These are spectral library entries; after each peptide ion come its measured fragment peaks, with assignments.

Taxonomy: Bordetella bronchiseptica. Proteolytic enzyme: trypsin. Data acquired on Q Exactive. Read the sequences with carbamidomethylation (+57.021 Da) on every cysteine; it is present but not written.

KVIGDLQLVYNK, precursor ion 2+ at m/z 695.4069
101.071 / 3 = imm(Q)
101.108 / 6 = a1
110.072 / 5
120.081 / 4
129.102 / 100 = y1-H2O
130.086 / 6 = y1-NH3
136.076 / 46 = imm(Y)
141.102 / 2
147.044 / 2
147.113 / 12 = y1
150.055 / 2
169.097 / 3
175.119 / 6
181.097 / 12
183.149 / 11
185.165 / 4 = VI-CO internal
197.165 / 7
200.175 / 3 = a2
201.123 / 2
209.091 / 3
210.160 / 5 = b2-H2O
211.144 / 4 = b2-NH3
213.159 / 3 = VI internal
226.118 / 6
228.170 / 5 = b2
242.149 / 6 = LQ internal
244.128 / 5 = y2-NH3
261.155 / 14 = y2
262.150 / 6
275.102 / 3
278.113 / 4 = YN internal
286.103 / 3
286.140 / 6 = IGD internal
292.130 / 5
313.262 / 3 = a3
323.243 / 4 = b3-H2O
341.254 / 4 = b3
355.234 / 3 = LQL internal
357.177 / 2 = DLQ internal
399.224 / 3 = IGDL internal
414.198 / 3 = GDLQ internal
424.218 / 14 = y3
510.257 / 3
513.304 / 2 = b5
523.287 / 7 = y4
527.283 / 8
626.347 / 5
636.373 / 3 = y5
640.363 / 4
705.368 / 5
739.435 / 4
754.445 / 5 = b7
834.408 / 3
860.389 / 2
867.531 / 5 = b8
877.510 / 3 = y7
966.593 / 4 = b9
1000.572 / 2
1011.446 / 3
1049.562 / 8 = y9
1098.476 / 5
1100.502 / 3
1162.645 / 11 = y10
1261.732 / 3
Posterior probability: 0.99